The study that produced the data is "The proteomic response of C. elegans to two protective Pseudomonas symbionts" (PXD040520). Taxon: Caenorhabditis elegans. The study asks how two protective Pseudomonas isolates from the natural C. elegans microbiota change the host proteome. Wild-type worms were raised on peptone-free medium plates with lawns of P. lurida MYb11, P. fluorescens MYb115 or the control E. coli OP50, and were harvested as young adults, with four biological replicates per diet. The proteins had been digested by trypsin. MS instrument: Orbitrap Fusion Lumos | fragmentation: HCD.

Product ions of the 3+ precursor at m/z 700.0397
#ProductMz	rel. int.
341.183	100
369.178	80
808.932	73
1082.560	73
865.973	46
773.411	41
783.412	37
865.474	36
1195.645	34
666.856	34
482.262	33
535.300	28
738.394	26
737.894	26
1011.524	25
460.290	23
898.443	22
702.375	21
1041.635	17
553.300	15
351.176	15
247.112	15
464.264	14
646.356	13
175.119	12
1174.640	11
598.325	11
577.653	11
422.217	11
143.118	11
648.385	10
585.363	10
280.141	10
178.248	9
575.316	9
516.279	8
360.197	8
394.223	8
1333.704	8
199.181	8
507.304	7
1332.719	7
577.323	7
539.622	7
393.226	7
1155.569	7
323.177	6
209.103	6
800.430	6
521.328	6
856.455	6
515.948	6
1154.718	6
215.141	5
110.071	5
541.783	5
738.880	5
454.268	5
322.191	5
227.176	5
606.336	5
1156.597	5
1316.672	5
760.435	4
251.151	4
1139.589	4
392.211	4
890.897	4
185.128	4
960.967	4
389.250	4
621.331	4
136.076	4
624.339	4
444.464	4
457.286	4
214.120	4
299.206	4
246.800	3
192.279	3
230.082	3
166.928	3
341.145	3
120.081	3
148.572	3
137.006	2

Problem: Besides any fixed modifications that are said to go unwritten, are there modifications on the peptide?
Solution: Yes, this peptide has cyclisation to pyroglutamate on the N-terminus.

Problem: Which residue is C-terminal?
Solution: Arginine (R).

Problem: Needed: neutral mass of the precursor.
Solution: Neutral mass: 2097.097 Da; formula: (m/z − 1.00728) × 3.

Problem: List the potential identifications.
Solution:
  [Gln->pyro-Glu]-QSGILAAAAHIALDHADATIR (prob. 0.99)

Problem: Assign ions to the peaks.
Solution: imm. H at 110.071, y1 at 175.119, int LA at 185.128, int IL-28 at 199.181, int AH at 209.103, int AAA at 214.120, int TI at 215.141, int IL at 227.176, int HI at 251.151, int AAH at 280.141, int AHI at 322.191, a4 at 341.183, int AAAH at 351.176, b4 at 369.178, y3 at 389.250, y7(2+) at 392.211, int AAHI at 393.226, a5 at 454.268, y4 at 460.290, b5 at 482.262, b12-18(2+) at 535.300, y10(2+) at 541.783, b6 at 553.300, y5 at 575.316, y11(2+) at 598.325, b7 at 624.339, y6 at 646.356, y12(2+) at 666.856, y13(2+) at 702.375, y14(2+) at 737.894, y14(2+) iso1 at 738.394, y15(2+) at 773.411, y7 at 783.412, y16(2+) at 808.932, y17(2+) at 865.474, y17(2+) iso1 at 865.973, y8 at 898.443, y9 at 1011.524, y10 at 1082.560, y11 at 1195.645
Likely co-fragmented peptide: VM[Oxidation]LPVFLPLVEK [z=2] - b2 at 247.112, b3 at 360.197, y5 at 585.363, y9 at 1041.635, y10 at 1154.718